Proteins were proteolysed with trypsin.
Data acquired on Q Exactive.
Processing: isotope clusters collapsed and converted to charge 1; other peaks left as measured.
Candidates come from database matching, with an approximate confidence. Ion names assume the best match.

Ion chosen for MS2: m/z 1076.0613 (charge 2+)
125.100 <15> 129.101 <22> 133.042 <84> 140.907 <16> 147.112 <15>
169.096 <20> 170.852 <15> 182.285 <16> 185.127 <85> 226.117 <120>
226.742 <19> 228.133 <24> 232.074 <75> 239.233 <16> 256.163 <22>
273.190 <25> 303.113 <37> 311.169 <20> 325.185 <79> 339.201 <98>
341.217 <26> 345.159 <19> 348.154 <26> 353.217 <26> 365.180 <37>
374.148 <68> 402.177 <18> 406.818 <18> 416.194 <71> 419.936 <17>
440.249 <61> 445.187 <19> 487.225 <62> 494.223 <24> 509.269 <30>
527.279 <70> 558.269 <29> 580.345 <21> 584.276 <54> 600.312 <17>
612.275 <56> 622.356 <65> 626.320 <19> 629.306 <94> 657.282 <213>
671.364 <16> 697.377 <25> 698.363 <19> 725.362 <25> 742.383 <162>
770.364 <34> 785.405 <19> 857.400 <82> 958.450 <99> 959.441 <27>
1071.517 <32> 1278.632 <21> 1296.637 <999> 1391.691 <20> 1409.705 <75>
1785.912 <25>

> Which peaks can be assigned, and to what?
129.101 -> y1-H2O | 133.042 -> imm(C(cam)) | 147.112 -> y1 | 185.127 -> b2 | 226.117 -> internal PQ | 228.133 -> internal NL | 232.074 -> internal AC[Carbamidomethyl] | 256.163 -> b3 | 303.113 -> internal AAC[Carbamidomethyl] | 339.201 -> internal IPQ | 341.217 -> internal NLI | 348.154 -> y2-NH3 | 365.180 -> y2 | 374.148 -> internal C[Carbamidomethyl]VN | 402.177 -> internal AAC[Carbamidomethyl]V | 416.194 -> b4 | 440.249 -> internal PQIT | 494.223 -> y3 | 527.279 -> internal PQITS | 612.275 -> b6-NH3 | 629.306 -> b6 | 657.282 -> y4 | 725.362 -> b7-NH3 | 742.383 -> b7 | 770.364 -> y5 | 857.400 -> y6 | 958.450 -> y7 | 1071.517 -> y8 | 1278.632 -> y10-H2O | 1296.637 -> y10 | 1391.691 -> y11-H2O | 1409.705 -> y11

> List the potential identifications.
LAAC[Carbamidomethyl]VNLIPQITSIYEW[Dioxidation]K
Confidence in the match: very likely

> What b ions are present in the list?
b2, b3, b4, b6 and b7.

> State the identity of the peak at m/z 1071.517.
Ion: y8. m/z: 1071.517. Corresponds to the last 8 residues (ITSIYEWK), charge 1+.